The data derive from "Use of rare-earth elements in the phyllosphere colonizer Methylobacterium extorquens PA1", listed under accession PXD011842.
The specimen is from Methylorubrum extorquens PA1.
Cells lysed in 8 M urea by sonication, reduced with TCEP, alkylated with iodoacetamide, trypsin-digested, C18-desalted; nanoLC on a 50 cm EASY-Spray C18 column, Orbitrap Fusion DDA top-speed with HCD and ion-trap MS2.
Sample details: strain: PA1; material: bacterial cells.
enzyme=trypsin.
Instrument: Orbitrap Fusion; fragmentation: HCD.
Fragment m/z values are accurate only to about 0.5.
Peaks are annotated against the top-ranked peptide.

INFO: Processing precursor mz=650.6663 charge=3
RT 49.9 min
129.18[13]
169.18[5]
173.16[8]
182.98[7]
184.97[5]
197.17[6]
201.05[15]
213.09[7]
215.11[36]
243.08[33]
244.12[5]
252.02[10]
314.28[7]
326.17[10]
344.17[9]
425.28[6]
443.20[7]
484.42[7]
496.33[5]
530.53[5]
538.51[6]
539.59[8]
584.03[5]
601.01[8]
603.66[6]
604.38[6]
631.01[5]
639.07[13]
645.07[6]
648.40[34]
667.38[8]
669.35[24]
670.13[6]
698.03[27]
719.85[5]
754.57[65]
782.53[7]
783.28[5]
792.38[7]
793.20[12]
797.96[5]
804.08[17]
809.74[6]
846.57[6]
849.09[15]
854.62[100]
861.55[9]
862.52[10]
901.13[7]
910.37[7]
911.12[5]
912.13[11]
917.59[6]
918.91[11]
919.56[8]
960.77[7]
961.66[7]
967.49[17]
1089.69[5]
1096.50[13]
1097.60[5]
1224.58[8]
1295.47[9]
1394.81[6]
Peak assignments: 667.38 = y5 | 910.37 = y7 | 967.49 = y8 | 484.42 = y8²⁺ | 1096.50 = y9 | 1224.58 = y10 | 1295.47 = y11 | 648.40 = y11²⁺ | 754.57 = y13²⁺ | 804.08 = y14²⁺ | 854.62 = y15²⁺ | 918.91 = y16²⁺ | 243.08 = b2 | 344.17 = b3 | 443.20 = b4 | 326.17 = b3-H2O | 425.28 = b4-H2O | 215.11 = a2 | 698.03 = y12²⁺ or b13-H2O²⁺ | 1097.60 = y9 isotope
Suggested sequence: LETVLVAQEGKDEESFR
ID confidence: 99%
Runners-up: -
Modifications: none
Precursor error: +1.5 ppm
Bonds covered: 10 of 16
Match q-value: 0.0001
Neutral mass: 1948.977 Da
Residues whose order the peaks leave open: L5-V6, K11-D12, E13-R17